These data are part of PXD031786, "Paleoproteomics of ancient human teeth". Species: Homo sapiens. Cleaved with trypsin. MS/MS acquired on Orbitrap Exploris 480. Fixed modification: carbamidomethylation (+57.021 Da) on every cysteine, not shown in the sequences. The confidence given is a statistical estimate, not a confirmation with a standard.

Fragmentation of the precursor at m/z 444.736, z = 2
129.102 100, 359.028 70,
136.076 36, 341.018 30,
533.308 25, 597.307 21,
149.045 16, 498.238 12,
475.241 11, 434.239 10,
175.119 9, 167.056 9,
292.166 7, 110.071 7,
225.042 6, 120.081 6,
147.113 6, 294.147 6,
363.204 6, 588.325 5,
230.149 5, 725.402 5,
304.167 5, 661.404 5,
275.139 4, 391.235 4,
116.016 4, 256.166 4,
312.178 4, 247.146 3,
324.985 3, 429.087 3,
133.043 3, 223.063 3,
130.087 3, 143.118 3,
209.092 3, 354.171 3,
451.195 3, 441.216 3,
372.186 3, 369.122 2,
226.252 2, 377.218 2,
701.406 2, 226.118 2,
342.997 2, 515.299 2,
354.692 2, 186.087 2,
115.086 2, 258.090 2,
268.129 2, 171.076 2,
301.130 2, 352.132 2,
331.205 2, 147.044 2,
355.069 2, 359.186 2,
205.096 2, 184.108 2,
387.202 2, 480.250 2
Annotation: 120.081 = F immonium, 129.102 = y1-H2O, 130.087 = y1-NH3, 136.076 = Y immonium, 147.113 = y1, 230.149 = y2-CH4SO, 275.139 = b2-NH3, 292.166 = b2, 294.147 = y2, 304.167 = int VGF, 331.205 = y6-CH4SO++, 352.132 = int GFM(+15.99), 354.692 = y6-NH3++, 363.204 = y6++, 377.218 = y3-CH4SO, 391.235 = b3, 434.239 = y4-CH4SO, 441.216 = y3, 498.238 = y4, 533.308 = y5-CH4SO, 597.307 = y5, 661.404 = y6-CH4SO, 725.402 = y6
Potential peptides:
1. YKVGFM(+15.99)K, 99%
Modifications: oxidation on M6; Formula: C42H65N9O10S; Explained intensity: 53%; Protein: Xanthine dehydrogenase/oxidase (XDH, P47989); Precursor neutral mass: 887.457 Da; Order not shown by the fragments: none
Probably mixed in: NKEPCLLYHR, charge 3, m/z 443.90; its peaks: 175.119 = y1, 312.178 = y2, 372.186 = b3, 475.241 = y3, 588.325 = y4, 701.406 = y5